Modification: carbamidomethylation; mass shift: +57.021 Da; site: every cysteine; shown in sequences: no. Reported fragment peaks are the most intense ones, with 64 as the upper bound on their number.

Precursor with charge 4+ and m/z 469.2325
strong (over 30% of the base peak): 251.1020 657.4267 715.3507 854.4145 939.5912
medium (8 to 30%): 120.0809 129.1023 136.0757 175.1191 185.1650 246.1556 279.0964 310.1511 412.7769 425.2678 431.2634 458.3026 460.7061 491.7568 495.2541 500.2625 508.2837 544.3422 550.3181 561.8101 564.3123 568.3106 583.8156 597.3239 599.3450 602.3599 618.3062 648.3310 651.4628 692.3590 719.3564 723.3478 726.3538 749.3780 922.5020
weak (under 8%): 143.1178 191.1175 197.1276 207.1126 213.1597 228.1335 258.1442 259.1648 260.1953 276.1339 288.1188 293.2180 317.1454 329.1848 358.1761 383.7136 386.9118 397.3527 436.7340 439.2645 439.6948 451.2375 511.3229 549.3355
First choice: ASFADSEALKQLHDDAR
Certainty: near certain
Chemical formula: C79H124N24O29; Matched intensity: 19%; Bond coverage: 8 of 16; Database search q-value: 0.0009; Taxon: Chlamydomonas reinhardtii; Observed mass: 1872.901 Da
What each peak is: 854.4145 = y7; 120.0809 = F immonium; 726.3538 = y6; 749.3780 = y13(2+); 648.3310 = y11(2+); 175.1191 = y1; 246.1556 = y2; 583.8156 = y10(2+); 491.7568 = y8(2+)

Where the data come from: Source species: Chlamydomonas reinhardtii. Sample conditions: material: cells, membrane-enriched pellet; treatment: UV-B; time: 16 h; medium: High Salt Medium. The proteins had been digested by trypsin. Mass spectrometer used: Q Exactive HF.